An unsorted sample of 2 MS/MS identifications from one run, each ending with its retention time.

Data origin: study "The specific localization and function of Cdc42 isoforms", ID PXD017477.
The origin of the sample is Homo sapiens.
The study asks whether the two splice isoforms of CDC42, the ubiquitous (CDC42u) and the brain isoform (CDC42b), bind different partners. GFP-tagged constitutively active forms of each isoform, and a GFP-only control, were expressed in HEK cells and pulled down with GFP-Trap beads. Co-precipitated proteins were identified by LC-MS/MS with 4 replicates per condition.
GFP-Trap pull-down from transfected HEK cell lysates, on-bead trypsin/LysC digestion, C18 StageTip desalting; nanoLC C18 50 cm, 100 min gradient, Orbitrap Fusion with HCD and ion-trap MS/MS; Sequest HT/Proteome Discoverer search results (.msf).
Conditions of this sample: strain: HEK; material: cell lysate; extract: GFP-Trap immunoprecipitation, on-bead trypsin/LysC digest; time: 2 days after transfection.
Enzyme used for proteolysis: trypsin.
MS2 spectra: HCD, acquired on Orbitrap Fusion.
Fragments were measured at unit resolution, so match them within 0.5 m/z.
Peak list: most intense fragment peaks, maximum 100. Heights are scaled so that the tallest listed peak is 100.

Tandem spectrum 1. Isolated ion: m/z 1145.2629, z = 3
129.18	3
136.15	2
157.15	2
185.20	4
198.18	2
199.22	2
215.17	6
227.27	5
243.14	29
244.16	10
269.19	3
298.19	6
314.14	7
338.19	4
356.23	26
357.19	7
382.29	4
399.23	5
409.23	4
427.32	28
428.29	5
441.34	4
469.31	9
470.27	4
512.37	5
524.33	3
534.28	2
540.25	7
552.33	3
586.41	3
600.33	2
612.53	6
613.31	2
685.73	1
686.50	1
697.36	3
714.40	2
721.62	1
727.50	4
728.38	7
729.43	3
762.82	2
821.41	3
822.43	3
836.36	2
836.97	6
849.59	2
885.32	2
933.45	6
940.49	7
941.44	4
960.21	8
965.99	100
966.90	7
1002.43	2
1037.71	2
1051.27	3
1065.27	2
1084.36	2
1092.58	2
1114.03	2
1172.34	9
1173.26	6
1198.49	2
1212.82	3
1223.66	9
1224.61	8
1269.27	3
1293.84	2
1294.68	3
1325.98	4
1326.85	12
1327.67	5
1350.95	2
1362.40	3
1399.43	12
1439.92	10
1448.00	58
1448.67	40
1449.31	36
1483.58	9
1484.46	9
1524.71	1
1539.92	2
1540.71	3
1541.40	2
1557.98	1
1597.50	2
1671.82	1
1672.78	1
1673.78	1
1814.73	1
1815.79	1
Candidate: IEILAPPNGSVPGDRITFDAFPGEPDKELNPK - almost certain
Assignments: 1448.00 y27^2, 243.14 b2, 356.23 b3, 1399.43 y26^2, 244.16 y2, 1483.58 y28^2, 1223.66 y11, 469.31 b4, 1172.34 y21^2, 1224.61 y11 iso1, 728.38 y6, 540.25 b5, 940.49 y8, 357.19 b3 iso1, 215.17 a2, 512.37 a5, 338.19 b3-H2O, 941.44 y8 iso1, 470.27 b4 iso1, 441.34 a4, 729.43 y6 iso1, 129.18 y1-H2O, 1293.84 y24^2, 1350.95 y25^2, 600.33 y5
RT: 81.9 min

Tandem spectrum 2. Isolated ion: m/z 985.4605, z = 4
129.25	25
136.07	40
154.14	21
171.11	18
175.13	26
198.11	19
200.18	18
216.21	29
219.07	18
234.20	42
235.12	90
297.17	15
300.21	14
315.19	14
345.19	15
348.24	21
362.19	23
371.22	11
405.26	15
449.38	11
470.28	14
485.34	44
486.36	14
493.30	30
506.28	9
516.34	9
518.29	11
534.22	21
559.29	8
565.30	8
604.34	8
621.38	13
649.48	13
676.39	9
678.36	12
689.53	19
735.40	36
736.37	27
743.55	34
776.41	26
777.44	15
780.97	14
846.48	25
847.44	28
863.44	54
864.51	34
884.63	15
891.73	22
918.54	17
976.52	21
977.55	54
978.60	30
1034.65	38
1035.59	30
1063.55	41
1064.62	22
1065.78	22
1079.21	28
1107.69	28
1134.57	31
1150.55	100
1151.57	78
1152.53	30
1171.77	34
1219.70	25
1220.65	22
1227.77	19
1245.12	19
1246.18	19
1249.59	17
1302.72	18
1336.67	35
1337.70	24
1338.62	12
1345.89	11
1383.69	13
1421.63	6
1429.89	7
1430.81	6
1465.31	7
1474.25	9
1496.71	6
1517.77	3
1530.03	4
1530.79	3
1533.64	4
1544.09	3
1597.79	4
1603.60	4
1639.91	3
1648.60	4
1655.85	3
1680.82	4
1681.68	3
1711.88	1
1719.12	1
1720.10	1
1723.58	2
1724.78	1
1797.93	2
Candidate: SM(ox)IGEPTNFVHTAHVGSGDLFSGMNSVSSIQNQMQSK - almost certain
Assignments: 1150.55 y10, 235.12 b2, 863.44 y7, 977.55 b19^2, 234.20 y2, 1063.55 y9, 735.40 y6, 1336.67 y12, 864.51 y7 iso1, 493.30 y4, 216.21 y2-H2O, 1107.69 b21^2, 846.48 b8, 1337.70 y12 iso1, 362.19 y3, 1064.62 y9 iso1, 534.22 b5, 348.24 b3, 976.52 y8, 1245.12 b24^2, 1249.59 y11, 405.26 b4, 345.19 y3-NH3, 621.38 y5, 1383.69 b13-H2O, 1345.89 b26^2, 516.34 b5-H2O, 506.28 a5, 604.34 y5-NH3, 1429.89 b28-H2O^2
RT: 73.7 min